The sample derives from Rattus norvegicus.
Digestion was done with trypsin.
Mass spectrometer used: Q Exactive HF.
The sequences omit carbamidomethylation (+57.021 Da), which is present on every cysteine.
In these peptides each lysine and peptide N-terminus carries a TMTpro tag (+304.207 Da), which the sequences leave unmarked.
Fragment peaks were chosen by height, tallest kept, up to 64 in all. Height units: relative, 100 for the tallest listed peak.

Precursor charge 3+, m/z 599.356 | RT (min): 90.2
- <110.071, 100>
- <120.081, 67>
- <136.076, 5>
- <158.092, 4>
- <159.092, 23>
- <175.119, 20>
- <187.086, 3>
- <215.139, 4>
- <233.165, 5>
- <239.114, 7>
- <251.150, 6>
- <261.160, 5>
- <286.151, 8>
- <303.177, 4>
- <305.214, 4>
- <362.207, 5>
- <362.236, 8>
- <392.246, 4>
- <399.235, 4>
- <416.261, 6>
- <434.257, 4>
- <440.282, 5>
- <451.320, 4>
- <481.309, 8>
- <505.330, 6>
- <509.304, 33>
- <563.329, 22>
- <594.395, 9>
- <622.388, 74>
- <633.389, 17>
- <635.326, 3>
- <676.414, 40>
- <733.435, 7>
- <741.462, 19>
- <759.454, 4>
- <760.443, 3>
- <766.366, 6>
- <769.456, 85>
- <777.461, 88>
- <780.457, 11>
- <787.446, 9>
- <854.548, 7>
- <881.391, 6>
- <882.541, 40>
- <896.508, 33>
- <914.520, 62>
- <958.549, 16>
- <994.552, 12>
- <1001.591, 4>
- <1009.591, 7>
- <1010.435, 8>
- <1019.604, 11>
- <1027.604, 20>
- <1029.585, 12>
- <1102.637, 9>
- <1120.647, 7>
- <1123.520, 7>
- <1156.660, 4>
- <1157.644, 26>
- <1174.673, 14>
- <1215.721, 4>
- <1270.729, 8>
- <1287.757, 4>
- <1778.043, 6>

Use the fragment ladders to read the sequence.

Precursor m/z 599.356, charge 3+, neutral mass 1795.046 Da.

The y series goes from the C-terminus, and its starting value is water plus a proton (19.018):
y1 175.119: +156.101 = R
y2 303.177: +128.058 = Q
y3 416.261: +113.084 = L/I
y4 563.329: +147.068 = F
y5 676.414: +113.085 = L/I
y6 777.461: +101.047 = T
y7 914.520: +137.059 = H
y8 1027.604: +113.084 = L/I
y9 1174.673: +147.069 = F
y10 1287.757: +113.084 = L/I
Intact peptide (MH+) less the final y ion: 508.30 = a gap (could be F + G, after taking off the terminal +304.21, in either order)

Starting from a proton (1.007), the b series reads from the N-terminus:
b1 362.236: +361.229 = G with the terminal +304.21
b2 509.304: +147.068 = F
b3 622.388: +113.084 = L/I
b4 769.456: +147.068 = F
b5 882.541: +113.085 = L/I
b6 1019.604: +137.063 = H
b7 1120.647: +101.043 = T

Spectrum assigned to GFLFLHTLFIQR (calc. 1795.047 Da). These steps cannot tell L from I.

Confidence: 0.99
Peaks accounted for: {"imm. H": 110.07, "imm. F": 120.08, "y1-NH3": 158.09, "y1": 175.12, "internal TL": 215.14, "internal FL-CO": 233.17, "internal HT": 239.11, "internal LH": 251.15, "internal FL": 261.16, "y2-NH3": 286.15, "y2": 303.18, "tag ion": 305.21, "internal TLF": 362.21, "b1": 362.24, "y3-NH3": 399.24, "y3": 416.26, "a2": 481.31, "b2": 509.30, "y4": 563.33, "a3": 594.40, "b3": 622.39, "y5": 676.41, "a4": 741.46, "y6-H2O": 759.45, "b4": 769.46, "y6": 777.46, "a5": 854.55, "b5": 882.54, "y7-H2O": 896.51, "y7": 914.52, "b6-H2O": 1001.59, "y8-H2O": 1009.59, "b6": 1019.60, "y8": 1027.60, "b7-H2O": 1102.64, "b7": 1120.65, "y9-H2O": 1156.66, "y9-NH3": 1157.64, "y9": 1174.67, "b8-H2O": 1215.72, "y10-NH3": 1270.73, "y10": 1287.76}